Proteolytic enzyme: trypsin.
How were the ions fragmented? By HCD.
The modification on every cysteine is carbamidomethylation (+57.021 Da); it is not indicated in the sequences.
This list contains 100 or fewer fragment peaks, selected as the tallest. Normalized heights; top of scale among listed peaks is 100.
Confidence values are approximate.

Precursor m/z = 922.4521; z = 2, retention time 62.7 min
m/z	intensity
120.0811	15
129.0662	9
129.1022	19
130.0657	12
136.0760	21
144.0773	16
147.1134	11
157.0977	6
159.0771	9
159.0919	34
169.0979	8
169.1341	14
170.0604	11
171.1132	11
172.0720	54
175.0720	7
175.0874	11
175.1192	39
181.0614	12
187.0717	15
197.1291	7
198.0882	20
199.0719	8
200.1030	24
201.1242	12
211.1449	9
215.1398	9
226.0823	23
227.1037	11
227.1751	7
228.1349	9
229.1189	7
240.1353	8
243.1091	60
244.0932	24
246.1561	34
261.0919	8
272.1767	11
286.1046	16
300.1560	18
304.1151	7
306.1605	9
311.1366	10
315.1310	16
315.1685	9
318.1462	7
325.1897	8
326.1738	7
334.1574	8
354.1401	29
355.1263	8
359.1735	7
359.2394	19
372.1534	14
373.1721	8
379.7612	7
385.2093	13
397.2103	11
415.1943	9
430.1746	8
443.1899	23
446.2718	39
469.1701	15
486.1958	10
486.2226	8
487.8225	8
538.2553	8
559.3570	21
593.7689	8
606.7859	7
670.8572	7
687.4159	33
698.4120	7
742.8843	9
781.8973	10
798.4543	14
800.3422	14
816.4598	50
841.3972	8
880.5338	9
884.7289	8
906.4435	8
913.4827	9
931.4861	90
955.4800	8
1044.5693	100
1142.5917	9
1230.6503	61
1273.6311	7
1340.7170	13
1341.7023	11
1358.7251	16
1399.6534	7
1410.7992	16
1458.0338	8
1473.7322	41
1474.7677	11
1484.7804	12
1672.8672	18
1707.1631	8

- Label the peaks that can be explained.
  y1 (175.12), y2 (246.16), y3 (359.24), y4 (446.27), y5 (559.36), y6 (687.42), y7 (816.46), y8 (931.49), y9 (1044.57), y10 (1230.65), y12 (1473.73), b1 (172.07), b2 (243.11), b4 (486.20), y7-18 (798.45), y8-18 (913.48), y11-18^2 (670.86), b2-17 (226.08), b3-17 (354.14), b4-17 (469.17), a1 (144.08), internal-AQ (200.10), internal-LS (201.12), internal-LD (229.12), internal-QD (244.09), internal-AQD (315.13), internal-QDQ (372.15), internal-DQW (430.17), internal-AQDQ (443.19), internal-LDEQ (486.22), Imm-W (159.09)

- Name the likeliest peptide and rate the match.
  * [+43.0058]-QAQDQWLDEQLSIAR, probability 99%

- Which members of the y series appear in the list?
  y1, y2, y3, y4, y5, y6, y7, y8, y9, y10 and y12.